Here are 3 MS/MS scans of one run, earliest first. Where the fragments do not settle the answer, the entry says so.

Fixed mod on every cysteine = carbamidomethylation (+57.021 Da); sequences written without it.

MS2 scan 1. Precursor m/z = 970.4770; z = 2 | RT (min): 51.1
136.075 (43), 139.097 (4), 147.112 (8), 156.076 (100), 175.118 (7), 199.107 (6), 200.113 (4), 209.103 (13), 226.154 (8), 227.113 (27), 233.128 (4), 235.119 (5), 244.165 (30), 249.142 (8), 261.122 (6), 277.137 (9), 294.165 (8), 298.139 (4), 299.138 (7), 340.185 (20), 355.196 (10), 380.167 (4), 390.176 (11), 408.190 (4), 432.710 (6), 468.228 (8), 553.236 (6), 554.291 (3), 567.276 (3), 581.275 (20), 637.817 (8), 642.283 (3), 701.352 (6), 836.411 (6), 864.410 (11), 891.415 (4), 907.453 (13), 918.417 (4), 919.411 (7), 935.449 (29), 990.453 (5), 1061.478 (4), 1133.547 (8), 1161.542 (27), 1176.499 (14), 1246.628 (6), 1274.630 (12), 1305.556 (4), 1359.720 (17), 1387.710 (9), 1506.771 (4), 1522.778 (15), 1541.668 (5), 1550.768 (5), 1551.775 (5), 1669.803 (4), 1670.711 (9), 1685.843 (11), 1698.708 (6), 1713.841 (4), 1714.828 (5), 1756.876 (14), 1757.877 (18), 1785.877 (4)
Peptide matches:
#1 RHPYFYAPELLYYAH (0.99)
Fragment annotation:
136.075 43 Imm-Y
139.097 4 n/a
147.112 8 n/a
156.076 100 y1
175.118 7 n/a
199.107 6 n/a
200.113 4 n/a
209.103 13 y2-H2O
226.154 8 n/a
227.113 27 y2
233.128 4 int PY-CO
235.119 5 int HP
244.165 30 n/a
249.142 8 n/a
261.122 6 int PY
277.137 9 b2-NH3
294.165 8 b2
298.139 4 int APE
299.138 7 n/a
340.185 20 int PEL
355.196 10 n/a
380.167 4 n/a
390.176 11 y3
408.190 4 int PYF
432.710 6 n/a
468.228 8 b7++
553.236 6 y4
554.291 3 n/a
567.276 3 n/a
581.275 20 b9++
637.817 8 b10++
642.283 3 n/a
701.352 6 b5
836.411 6 a6
864.410 11 b6
891.415 4 n/a
907.453 13 a7
918.417 4 b7-NH3
919.411 7 n/a
935.449 29 b7
990.453 5 n/a
1061.478 4 n/a
1133.547 8 a9
1161.542 27 b9
1176.499 14 n/a
1246.628 6 a10
1274.630 12 b10
1305.556 4 n/a
1359.720 17 a11
1387.710 9 b11
1506.771 4 n/a
1522.778 15 a12
1541.668 5 n/a
1550.768 5 b12
1551.775 5 b12 iso1
1669.803 4 n/a
1670.711 9 n/a
1685.843 11 a13
1698.708 6 n/a
1713.841 4 b13
1714.828 5 n/a
1756.876 14 n/a
1757.877 18 n/a
1785.877 4 n/a

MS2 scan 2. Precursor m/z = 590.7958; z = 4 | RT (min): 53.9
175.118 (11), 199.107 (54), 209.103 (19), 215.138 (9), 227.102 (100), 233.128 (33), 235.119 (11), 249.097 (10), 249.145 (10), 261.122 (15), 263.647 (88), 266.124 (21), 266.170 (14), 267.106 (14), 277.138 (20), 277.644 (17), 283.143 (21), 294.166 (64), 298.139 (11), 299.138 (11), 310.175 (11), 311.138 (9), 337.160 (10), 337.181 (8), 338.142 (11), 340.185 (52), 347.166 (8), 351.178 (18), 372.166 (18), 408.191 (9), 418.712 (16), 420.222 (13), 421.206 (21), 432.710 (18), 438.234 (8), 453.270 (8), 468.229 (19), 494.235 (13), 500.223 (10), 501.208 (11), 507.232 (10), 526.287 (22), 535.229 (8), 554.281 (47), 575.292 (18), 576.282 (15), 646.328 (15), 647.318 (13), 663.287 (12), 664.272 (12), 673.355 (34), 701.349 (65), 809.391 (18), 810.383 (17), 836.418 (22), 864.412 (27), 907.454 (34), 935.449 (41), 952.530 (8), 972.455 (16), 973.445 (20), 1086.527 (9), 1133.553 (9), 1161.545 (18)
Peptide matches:
#1 RHPYFYAPELLYYAHQYK isolated at M+1 (0.90)
Fragment annotation:
175.118 11 n/a
199.107 54 n/a
209.103 19 n/a
215.138 9 n/a
227.102 100 n/a
233.128 33 n/a
235.119 11 n/a
249.097 10 n/a
249.145 10 n/a
261.122 15 n/a
263.647 88 n/a
266.124 21 n/a
266.170 14 a2
267.106 14 n/a
277.138 20 b2-NH3
277.644 17 b4++
283.143 21 n/a
294.166 64 b2
298.139 11 int APE
299.138 11 n/a
310.175 11 y2
311.138 9 n/a
337.160 10 int AHQ
337.181 8 n/a
338.142 11 n/a
340.185 52 int PEL
347.166 8 n/a
351.178 18 b5++
372.166 18 int YAH
408.191 9 int PYF
418.712 16 n/a
420.222 13 y3-H2O
421.206 21 y3-NH3
432.710 18 b6++
438.234 8 y3
453.270 8 int PELL
468.229 19 b7++
494.235 13 n/a
500.223 10 int YAHQ
501.208 11 n/a
507.232 10 n/a
526.287 22 a4
535.229 8 int YYAH
554.281 47 b4
575.292 18 y4
576.282 15 n/a
646.328 15 y5
647.318 13 n/a
663.287 12 n/a
664.272 12 n/a
673.355 34 a5
701.349 65 b5
809.391 18 y6
810.383 17 n/a
836.418 22 a6
864.412 27 b6
907.454 34 a7
935.449 41 b7
952.530 8 n/a
972.455 16 y7
973.445 20 n/a
1086.527 9 n/a
1133.553 9 a9
1161.545 18 b9

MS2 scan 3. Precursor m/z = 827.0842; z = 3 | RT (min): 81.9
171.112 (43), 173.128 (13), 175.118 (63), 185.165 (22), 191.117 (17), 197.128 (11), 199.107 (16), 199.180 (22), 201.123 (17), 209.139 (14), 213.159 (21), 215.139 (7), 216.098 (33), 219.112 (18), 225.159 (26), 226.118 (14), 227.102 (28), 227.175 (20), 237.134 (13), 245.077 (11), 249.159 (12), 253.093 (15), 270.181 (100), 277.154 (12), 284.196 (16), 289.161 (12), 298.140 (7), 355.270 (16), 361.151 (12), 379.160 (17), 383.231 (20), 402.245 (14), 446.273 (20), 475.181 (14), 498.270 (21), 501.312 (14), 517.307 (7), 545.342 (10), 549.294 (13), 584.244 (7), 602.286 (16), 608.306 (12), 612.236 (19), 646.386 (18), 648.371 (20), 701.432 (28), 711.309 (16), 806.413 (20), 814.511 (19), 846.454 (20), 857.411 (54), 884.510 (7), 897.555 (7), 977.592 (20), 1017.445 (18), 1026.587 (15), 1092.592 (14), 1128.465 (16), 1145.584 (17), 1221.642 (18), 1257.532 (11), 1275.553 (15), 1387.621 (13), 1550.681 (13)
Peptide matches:
#1 GLVLIAFSQYLQQ[+0.9840]CPFDDHVK (0.50)
#2 GLVLIAFSQYLQ[+0.9840]QCPFDDHVK (0.35)
Fragment annotation (best match):
171.112 43 b2
173.128 13 n/a
175.118 63 n/a
185.165 22 n/a
191.117 17 n/a
197.128 11 n/a
199.107 16 n/a
199.180 22 n/a
201.123 17 n/a
209.139 14 n/a
213.159 21 n/a
215.139 7 n/a
216.098 33 n/a
219.112 18 n/a
225.159 26 n/a
226.118 14 n/a
227.102 28 n/a
227.175 20 n/a
237.134 13 n/a
245.077 11 n/a
249.159 12 n/a
253.093 15 n/a
270.181 100 b3
277.154 12 n/a
284.196 16 n/a
289.161 12 n/a
298.140 7 y5-H2O++
355.270 16 n/a
361.151 12 int SQY-H2O
379.160 17 int SQY
383.231 20 n/a
402.245 14 n/a
446.273 20 n/a
475.181 14 int PFDD
498.270 21 y4
501.312 14 n/a
517.307 7 n/a
545.342 10 n/a
549.294 13 n/a
584.244 7 n/a
602.286 16 n/a
608.306 12 n/a
612.236 19 int PFDDH
646.386 18 n/a
648.371 20 n/a
701.432 28 n/a
711.309 16 int PFDDHV
806.413 20 n/a
814.511 19 n/a
846.454 20 n/a
857.411 54 y7
884.510 7 n/a
897.555 7 n/a
977.592 20 n/a
1017.445 18 y8
1026.587 15 n/a
1092.592 14 b10
1128.465 16 y9-H2O
1145.584 17 n/a
1221.642 18 n/a
1257.532 11 y10-NH3
1275.553 15 n/a
1387.621 13 y11
1550.681 13 y12

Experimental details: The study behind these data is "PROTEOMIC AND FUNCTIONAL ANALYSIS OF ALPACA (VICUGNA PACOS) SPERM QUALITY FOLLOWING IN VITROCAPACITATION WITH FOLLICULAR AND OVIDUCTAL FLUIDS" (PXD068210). Sample: Vicugna pacos. The study asks how follicular fluid and oviductal fluid from the peri-ovulatory female tract shape alpaca sperm capacitation. Pooled sperm were incubated in Fert-TALP alone or with 20% follicular or oviductal fluid, and sperm function and proteomes were compared. The fluids themselves were also profiled. The runs here are duplicate injections of pooled follicular fluid. Proteins were cut into peptides with trypsin. Instrument: Q Exactive; fragmentation: HCD.